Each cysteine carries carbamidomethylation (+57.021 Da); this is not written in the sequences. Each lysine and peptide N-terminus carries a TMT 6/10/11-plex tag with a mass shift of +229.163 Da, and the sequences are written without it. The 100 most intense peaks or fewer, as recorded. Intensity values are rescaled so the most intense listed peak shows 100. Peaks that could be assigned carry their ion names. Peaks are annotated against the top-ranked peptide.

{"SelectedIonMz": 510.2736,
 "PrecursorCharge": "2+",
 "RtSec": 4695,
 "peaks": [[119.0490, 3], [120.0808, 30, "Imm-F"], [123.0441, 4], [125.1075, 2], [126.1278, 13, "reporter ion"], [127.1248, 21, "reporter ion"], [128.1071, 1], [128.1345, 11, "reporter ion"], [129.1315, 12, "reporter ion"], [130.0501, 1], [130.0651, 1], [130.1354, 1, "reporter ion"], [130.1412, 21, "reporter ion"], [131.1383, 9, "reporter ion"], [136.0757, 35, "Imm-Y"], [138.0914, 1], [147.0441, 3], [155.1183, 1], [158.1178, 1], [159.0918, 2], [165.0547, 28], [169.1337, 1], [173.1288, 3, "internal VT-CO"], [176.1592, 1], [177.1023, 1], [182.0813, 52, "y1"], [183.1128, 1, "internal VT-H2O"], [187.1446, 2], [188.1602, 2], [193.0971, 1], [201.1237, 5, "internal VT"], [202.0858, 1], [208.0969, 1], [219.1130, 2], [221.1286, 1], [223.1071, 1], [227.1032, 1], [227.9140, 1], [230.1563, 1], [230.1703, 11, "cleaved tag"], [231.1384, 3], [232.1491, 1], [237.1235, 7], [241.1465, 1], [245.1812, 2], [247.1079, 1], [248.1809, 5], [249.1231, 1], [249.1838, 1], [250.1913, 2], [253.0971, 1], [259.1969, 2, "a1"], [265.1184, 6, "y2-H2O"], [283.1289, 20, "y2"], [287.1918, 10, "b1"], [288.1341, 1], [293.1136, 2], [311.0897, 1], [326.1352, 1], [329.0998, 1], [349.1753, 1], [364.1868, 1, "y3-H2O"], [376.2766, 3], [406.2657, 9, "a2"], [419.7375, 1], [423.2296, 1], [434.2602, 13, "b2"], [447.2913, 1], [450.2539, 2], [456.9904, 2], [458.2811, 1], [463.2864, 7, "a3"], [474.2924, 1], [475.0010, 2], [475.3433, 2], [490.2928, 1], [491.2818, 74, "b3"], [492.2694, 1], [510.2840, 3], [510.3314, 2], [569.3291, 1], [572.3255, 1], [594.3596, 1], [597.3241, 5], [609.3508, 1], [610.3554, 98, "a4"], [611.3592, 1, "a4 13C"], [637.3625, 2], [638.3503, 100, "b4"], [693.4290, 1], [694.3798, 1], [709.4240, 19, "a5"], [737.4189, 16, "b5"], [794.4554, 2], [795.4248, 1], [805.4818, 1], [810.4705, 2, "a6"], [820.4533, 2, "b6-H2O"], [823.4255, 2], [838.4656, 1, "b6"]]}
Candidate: GFGFVTY
ID confidence: confident
Modified residues: only the fixed ones
Elemental formula: C48[13C]4H71N8[15N]O12
Calculated mass: 1018.5327 Da
Mass error: -0.0 ppm
Share of listed intensity explained: 82%
Backbone bonds with an ion: 6 of 6
Neutral mass: 1018.533 Da
Peptide ends: one end was not made by the enzyme
Stretches of unproven order: none

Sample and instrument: This one is from Homo sapiens. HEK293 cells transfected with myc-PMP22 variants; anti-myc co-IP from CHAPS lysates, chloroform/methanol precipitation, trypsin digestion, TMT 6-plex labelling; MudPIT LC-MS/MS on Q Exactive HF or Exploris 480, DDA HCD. Conditions of this sample: strain: HEK293; material: cell lysate; treatment: anti-myc co-immunoprecipitation (PMP22 bait); extract: anti-myc immunoprecipitate; method: TMT 6-plex, MudPIT LC-MS/MS. The digest was prepared with trypsin. Fragmentation used: HCD.